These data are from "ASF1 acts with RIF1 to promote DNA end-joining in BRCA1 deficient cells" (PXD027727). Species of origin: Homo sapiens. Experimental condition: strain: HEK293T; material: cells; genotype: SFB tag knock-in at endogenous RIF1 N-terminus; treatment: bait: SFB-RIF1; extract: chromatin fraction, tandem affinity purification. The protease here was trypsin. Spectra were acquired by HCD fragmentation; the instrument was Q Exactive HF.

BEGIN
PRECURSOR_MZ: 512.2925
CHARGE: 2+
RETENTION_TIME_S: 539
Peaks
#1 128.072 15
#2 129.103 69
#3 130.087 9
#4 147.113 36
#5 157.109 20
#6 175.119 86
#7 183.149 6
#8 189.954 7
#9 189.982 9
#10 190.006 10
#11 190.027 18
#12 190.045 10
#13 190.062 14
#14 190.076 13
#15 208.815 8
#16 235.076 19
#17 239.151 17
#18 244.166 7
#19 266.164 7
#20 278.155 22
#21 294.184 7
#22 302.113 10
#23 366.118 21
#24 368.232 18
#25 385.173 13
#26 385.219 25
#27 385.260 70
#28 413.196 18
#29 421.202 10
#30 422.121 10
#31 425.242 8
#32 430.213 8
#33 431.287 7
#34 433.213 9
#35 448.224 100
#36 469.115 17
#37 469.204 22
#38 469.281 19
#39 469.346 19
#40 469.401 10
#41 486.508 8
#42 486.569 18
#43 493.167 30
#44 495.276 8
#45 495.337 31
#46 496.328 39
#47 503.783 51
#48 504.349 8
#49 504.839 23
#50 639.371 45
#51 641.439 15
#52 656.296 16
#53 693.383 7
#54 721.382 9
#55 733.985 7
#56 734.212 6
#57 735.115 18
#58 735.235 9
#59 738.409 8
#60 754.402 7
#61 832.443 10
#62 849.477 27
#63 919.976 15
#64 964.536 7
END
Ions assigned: y1 +R = 175.119, y5 = 639.371, y6 +D = 754.402, b3 +RID = 385.219, b6 +AQH = 721.382, b7 +K = 849.477, b7 2+ = 425.242, y1-H2O = 157.109, b7-NH3 = 832.443, a6 = 693.383, prec-NH3 2+ = 503.783
Top candidate: RIDAQHKR [high]
Explained intensity: 24% | Bonds covered: 4 of 7 | Species: Homo sapiens